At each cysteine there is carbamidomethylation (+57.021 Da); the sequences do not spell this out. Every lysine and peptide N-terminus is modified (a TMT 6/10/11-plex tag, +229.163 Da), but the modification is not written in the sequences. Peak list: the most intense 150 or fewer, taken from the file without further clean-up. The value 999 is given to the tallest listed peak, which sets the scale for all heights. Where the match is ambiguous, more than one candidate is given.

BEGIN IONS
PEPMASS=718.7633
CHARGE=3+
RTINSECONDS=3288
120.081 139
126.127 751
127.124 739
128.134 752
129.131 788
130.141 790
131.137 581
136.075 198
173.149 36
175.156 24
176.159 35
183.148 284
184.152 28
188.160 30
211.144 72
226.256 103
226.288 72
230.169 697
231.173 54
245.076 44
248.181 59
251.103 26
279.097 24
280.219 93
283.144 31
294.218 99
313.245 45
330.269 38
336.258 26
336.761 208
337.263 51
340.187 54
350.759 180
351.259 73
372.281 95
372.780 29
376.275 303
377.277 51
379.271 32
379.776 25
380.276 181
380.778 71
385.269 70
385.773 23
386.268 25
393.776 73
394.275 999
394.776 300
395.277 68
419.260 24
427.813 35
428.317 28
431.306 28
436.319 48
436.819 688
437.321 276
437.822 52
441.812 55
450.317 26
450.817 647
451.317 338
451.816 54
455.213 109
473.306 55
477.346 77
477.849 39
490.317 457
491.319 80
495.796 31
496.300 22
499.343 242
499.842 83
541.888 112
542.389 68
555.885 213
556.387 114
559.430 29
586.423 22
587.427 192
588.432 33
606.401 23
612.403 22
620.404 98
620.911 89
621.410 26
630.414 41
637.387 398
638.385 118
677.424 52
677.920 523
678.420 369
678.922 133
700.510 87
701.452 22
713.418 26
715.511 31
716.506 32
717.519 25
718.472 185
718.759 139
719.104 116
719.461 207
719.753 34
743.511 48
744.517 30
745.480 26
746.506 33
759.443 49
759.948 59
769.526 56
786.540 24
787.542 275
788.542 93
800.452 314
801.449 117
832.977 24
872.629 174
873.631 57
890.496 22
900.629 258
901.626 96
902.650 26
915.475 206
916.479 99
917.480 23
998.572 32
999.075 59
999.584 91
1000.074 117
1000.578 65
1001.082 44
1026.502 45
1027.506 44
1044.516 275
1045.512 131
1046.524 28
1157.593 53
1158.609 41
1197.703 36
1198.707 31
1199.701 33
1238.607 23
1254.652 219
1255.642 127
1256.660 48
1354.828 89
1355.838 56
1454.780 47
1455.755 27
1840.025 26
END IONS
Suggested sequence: KISLPIEDYFNK - very strong, 99%
Chemical formula: C93[13C]12H167N18[15N]3O26
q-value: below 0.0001
Organism: Homo sapiens
Order not fixed by the main ion series: none
Annotation:
- imm(F), 120.08
- reporter, 126.13
- reporter, 127.12
- reporter, 128.13
- reporter, 129.13
- reporter, 130.14
- reporter, 131.14
- imm(Y), 136.08
- int(LP-CO), 183.15
- int(LP-CO) isotope, 184.15
- int(LP), 211.14
- whole tag, 230.17
- whole tag isotope, 231.17
- int(ED), 245.08
- int(DY-CO), 251.10
- int(DY), 279.10
- b1++, 294.22
- int(PIE), 340.19
- b2++, 350.76
- b2++ isotope, 351.26
- y1, 376.28
- y1 isotope, 377.28
- b3-H2O++, 385.27
- b3-H2O++ isotope, 385.77
- b3++, 394.28
- b3++ isotope, 394.78
- b3++ 2nd isotope, 395.28
- b4-H2O++, 441.81
- b4++, 450.82
- b4++ isotope, 451.32
- b4++ 2nd isotope, 451.82
- int(PIED), 455.21
- y2, 490.32
- y2 isotope, 491.32
- b5++, 499.34
- b5++ isotope, 499.84
- b6++, 555.89
- b6++ isotope, 556.39
- a1, 559.43
- b1, 587.43
- b1 isotope, 588.43
- b7++, 620.40
- b7++ isotope, 620.91
- b7++ 2nd isotope, 621.41
- y3, 637.39
- y3 isotope, 638.39
- b8++, 677.92
- b8++ isotope, 678.42
- b8++ 2nd isotope, 678.92
- b2, 700.51
- parent+++, 718.76
- b9++, 759.44
- b9++ isotope, 759.95
- b3-H2O, 769.53
- b3, 787.54
- b3 isotope, 788.54
- y4, 800.45
- y4 isotope, 801.45
- b10++, 832.98
- a4, 872.63
- a4 isotope, 873.63
- b4, 900.63
- b4 isotope, 901.63
- y5, 915.48
- y5 isotope, 916.48
- y5 2nd isotope, 917.48
- y6-H2O, 1026.50
- y6-H2O isotope, 1027.51
- y6, 1044.52
- y6 isotope, 1045.51
- y6 2nd isotope, 1046.52
- y7, 1157.59
- y8, 1254.65
- b8, 1354.83
- b8 isotope, 1355.84
- y10, 1454.78

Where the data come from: Taxon: Homo sapiens. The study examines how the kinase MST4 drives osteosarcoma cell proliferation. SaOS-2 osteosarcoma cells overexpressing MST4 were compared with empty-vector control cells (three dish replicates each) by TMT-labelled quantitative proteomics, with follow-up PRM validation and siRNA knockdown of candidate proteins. Recorded for this sample: strain: SaOS-2; material: osteosarcoma cells; tmt mix: MST4 overexpression and empty vector control, three replicates each. Enzyme: trypsin. The peptide ions were fragmented by HCD; the mass spectrometer was Orbitrap Fusion.